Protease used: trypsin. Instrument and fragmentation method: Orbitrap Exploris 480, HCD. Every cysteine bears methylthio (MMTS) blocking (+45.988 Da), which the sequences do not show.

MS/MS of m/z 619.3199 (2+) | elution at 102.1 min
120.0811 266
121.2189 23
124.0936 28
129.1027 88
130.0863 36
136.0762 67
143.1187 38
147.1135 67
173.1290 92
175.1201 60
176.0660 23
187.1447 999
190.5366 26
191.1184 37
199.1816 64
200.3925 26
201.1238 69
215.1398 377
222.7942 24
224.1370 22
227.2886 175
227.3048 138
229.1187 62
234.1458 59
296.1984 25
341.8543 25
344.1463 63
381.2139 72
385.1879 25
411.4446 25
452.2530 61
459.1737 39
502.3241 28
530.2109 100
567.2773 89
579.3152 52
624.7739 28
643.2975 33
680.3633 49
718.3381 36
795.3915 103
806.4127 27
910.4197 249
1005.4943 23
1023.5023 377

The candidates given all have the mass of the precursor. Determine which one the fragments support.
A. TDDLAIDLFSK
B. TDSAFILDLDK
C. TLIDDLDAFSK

C - TLIDDLDAFSK. For the b and y ions, the match counts are 3 for A, 1 for B and 10 for C.

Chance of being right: 99%
Marked peaks:
mz,ion
120.0811,immonium F
129.1027,y1-H2O
130.0863,y1-NH3
147.1135,y1
187.1447,a2
201.1238,ID-CO internal
215.1398,b2
229.1187,ID internal
234.1458,y2
344.1463,IDD internal
381.2139,y3
452.2530,y4
459.1737,DDLD internal
567.2773,y5
680.3633,y6
795.3915,y7
910.4197,y8
1005.4943,y9-H2O
1023.5023,y9